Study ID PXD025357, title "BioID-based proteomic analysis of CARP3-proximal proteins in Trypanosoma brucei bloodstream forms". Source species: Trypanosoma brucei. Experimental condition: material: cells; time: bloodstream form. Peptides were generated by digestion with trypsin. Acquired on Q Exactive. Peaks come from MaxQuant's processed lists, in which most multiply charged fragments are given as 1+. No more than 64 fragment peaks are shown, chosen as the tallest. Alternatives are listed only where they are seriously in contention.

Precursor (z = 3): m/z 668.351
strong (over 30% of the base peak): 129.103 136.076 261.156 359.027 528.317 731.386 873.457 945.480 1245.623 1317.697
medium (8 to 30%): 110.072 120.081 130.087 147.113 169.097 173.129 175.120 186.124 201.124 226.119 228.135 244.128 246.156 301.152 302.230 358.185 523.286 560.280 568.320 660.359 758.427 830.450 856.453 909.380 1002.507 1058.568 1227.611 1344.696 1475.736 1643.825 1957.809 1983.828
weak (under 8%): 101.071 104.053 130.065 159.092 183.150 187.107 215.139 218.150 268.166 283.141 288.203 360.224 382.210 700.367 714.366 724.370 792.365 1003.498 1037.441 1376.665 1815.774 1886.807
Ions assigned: y1 +K = 147.113 | y2 +N = 261.156 | y3 +V = 360.224 | y5 +PA = 528.317 | y7 +VM = 758.427 | y8 +D = 873.457 | y10 +GK = 1058.568 | b3 +SNR = 358.185 | b5 +PI = 568.320 | b6 +Y = 731.386 | b7 +V = 830.450 | b8 +D = 945.480 | b9 +G = 1002.507 | b11 +KD = 1245.623 | b12 +V = 1344.696 | b13 +M = 1475.736 | b15 +PA = 1643.825 | y1-H2O = 129.103 | y1-NH3 = 130.087 | y2-NH3 = 244.128 | b11-H2O = 1227.611 | internal PA = 169.097 | internal GK = 186.124 | internal PAV = 268.166 | internal DGK = 301.152 | internal PAVN = 382.210 | immonium M = 104.053 | immonium Y = 136.076
Matches:
  SNRPIYVDGKDVMPAVNK (almost certain)
Mods: none | Elemental formula: C87H143N25O27S | Matched intensity: 59% | Bond coverage: 13 of 17 | Neutral mass: 2002.031 Da | Order taken from the database: S1-R3, P4-I5, P14-A15